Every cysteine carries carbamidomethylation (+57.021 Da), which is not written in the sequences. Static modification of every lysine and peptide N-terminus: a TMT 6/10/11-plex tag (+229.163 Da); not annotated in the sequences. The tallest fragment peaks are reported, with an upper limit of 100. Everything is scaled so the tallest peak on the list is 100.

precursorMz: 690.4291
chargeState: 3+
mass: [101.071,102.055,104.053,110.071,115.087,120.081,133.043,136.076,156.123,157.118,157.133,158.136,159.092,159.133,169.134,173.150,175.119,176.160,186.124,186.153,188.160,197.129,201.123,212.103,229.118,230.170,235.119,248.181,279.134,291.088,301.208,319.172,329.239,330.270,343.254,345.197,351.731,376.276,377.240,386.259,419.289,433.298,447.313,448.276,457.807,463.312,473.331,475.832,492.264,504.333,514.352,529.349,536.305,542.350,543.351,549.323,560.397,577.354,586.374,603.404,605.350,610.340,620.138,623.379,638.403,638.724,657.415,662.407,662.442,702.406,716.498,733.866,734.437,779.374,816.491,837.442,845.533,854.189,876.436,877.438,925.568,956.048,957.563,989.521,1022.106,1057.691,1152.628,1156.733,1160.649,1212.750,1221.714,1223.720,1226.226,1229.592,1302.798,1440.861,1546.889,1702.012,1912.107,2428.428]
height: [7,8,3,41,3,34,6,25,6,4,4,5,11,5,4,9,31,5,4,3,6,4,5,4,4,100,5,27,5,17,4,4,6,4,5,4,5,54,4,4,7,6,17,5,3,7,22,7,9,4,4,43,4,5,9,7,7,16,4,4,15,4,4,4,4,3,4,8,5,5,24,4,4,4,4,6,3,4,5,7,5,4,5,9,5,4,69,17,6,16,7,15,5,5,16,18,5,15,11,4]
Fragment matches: 376.28 is y1, 433.30 is y2, 419.29 is b3^2+, 475.83 is b4^2+, 1212.75 is b6, 1440.86 is b8, 110.07 is imm H, 120.08 is imm F, 230.17 is whole tag
Leading candidate: KIHLFDIDVPGK
Confidence: 90%
Theoretical neutral mass: 2068.2653 Da; Share of listed intensity explained: 27%; Backbone bonds with an ion: 6 of 11; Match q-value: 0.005; Protein: Omega-amidase NIT2 (NIT2, Q9NQR4); Organism: Homo sapiens; Neutral mass: 2068.265 Da; Residues the ladder does not order: K1-H3, F5-D6, I7-D8, V9-P10

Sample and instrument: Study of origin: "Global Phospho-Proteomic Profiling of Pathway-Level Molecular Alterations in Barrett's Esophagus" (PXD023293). Origin (species): Homo sapiens. The sample: material: esophageal biopsy; multiplexed: Barrett's esophagus, paired adjacent normal and non-Barrett's control biopsies. Protease used: trypsin. Spectra were acquired on Q Exactive HF-X. Where isotope peaks gave a fragment's charge, it was converted to its singly charged m/z.